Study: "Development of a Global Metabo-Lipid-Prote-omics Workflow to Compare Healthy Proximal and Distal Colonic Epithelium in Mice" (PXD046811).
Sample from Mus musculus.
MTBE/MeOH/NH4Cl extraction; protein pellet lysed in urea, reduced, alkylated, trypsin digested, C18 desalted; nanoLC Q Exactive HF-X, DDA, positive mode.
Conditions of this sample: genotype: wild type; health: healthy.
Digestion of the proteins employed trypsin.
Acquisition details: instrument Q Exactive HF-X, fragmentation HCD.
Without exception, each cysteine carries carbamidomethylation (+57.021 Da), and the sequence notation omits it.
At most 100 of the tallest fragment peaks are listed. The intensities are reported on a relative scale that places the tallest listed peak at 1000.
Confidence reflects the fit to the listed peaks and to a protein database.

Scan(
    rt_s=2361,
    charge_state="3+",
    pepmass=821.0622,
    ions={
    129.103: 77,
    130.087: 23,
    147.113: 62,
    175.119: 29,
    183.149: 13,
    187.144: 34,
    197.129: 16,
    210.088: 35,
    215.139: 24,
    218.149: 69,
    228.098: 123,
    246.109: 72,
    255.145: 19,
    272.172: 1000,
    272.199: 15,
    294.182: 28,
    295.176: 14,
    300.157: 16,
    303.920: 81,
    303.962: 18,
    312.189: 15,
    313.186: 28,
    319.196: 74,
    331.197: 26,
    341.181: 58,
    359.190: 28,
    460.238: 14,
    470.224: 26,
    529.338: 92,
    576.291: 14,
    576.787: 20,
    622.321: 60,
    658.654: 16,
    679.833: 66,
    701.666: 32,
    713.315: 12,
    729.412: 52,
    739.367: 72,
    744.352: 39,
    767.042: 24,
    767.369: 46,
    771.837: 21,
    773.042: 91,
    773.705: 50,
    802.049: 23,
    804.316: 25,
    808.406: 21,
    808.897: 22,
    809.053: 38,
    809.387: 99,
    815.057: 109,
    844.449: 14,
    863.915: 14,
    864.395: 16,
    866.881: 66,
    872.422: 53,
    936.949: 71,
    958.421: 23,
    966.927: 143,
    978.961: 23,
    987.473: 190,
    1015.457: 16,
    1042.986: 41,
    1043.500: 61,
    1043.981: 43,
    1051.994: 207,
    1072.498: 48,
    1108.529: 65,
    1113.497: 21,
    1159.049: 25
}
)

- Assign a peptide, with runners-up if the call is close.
  1. GSTIETEQKEDRNEDAEPITAK 0.99

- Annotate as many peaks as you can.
  129.103	y1-H2O
130.087	y1-NH3
147.113	y1
187.144	int(TI-CO)
197.129	int(TI-H2O)
215.139	int(TI)
218.149	y2
228.098	b3-H2O
246.109	b3
294.182	int(PIT-H2O)
312.189	int(PIT)
319.196	y3
331.197	a4
341.181	b4-H2O
359.190	b4
470.224	b5-H2O
529.338	y5
622.321	y11²⁺
679.833	y12²⁺
729.412	y7
744.352	y13²⁺
773.042	y20³⁺
802.049	y21³⁺
808.406	y14²⁺
815.057	precursor-H2O³⁺
844.449	y8
863.915	y15-NH3²⁺
866.881	b15²⁺
872.422	y15²⁺
936.949	y16²⁺
958.421	b17-NH3²⁺
966.927	b17²⁺
978.961	y17-NH3²⁺
987.473	y17²⁺
1015.457	b18²⁺
1042.986	y18-H2O²⁺
1043.500	y18-NH3²⁺
1051.994	y18²⁺
1108.529	y19²⁺
1113.497	b20-H2O²⁺
1159.049	y20²⁺